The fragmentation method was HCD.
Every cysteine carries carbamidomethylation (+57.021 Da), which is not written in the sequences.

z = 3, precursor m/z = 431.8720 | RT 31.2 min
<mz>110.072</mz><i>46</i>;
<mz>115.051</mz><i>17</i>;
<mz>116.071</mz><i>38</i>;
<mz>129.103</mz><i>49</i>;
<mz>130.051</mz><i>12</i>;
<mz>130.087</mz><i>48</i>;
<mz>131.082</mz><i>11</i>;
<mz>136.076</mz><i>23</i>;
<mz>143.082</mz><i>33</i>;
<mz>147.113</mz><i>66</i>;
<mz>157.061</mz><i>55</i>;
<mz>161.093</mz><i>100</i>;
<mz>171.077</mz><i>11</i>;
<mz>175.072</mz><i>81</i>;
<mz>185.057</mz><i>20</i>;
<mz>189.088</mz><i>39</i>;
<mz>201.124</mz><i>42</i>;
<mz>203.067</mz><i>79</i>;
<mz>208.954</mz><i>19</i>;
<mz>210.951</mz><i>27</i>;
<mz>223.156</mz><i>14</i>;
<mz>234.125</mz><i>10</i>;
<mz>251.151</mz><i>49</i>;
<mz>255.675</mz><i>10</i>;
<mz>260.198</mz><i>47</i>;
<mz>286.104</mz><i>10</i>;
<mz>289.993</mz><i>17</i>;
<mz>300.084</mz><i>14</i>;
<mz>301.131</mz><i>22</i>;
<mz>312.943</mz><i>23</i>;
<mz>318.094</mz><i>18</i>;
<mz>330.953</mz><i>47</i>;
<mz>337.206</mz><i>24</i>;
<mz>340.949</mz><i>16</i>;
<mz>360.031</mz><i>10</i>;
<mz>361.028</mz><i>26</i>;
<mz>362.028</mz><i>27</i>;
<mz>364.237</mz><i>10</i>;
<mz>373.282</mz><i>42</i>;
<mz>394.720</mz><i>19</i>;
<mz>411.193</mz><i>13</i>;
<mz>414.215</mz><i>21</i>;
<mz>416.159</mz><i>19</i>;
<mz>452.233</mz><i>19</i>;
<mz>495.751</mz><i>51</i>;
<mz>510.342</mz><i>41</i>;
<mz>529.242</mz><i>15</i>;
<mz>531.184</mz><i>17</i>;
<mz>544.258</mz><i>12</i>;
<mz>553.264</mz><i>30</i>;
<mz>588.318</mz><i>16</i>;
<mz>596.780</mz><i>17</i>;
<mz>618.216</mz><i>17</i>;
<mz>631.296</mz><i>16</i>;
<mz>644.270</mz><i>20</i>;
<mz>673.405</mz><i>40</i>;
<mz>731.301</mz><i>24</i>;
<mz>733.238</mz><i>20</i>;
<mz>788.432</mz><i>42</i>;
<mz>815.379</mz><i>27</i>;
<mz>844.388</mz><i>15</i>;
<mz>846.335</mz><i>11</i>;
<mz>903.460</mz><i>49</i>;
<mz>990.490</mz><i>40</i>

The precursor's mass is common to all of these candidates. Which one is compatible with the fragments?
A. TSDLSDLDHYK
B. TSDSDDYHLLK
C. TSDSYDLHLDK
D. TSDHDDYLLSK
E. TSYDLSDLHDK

Choose B, TSDSDDYHLLK.

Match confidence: very high, 99%
Ion assignments: 110.072 [imm. H] | 129.103 [y1-H2O] | 130.087 [y1-NH3] | 136.076 [imm. Y] | 147.113 [y1] | 161.093 [a2] | 171.077 [b2-H2O] | 175.072 [int(SD-CO)] | 185.057 [int(SD-H2O)] | 189.088 [b2] | 203.067 [int(SD)] | 223.156 [int(HL-CO)] | 251.151 [int(HL)] | 255.675 [y4++] | 260.198 [y2] | 286.104 [b3-H2O] | 300.084 [int(DSD-H2O)] | 301.131 [int(YH)] | 318.094 [int(DSD)] | 337.206 [y5++] | 364.237 [int(HLL)] | 373.282 [y3] | 394.720 [y6++] | 414.215 [int(YHL)] | 416.159 [int(DYH)] | 452.233 [y7++] | 495.751 [y8++] | 510.342 [y4] | 529.242 [int(DYHL)] | 531.184 [int(DDYH)] | 544.258 [y9-H2O++] | 553.264 [y9++] | 596.780 [y10++] | 673.405 [y5] | 788.432 [y6] | 903.460 [y7] | 990.490 [y8]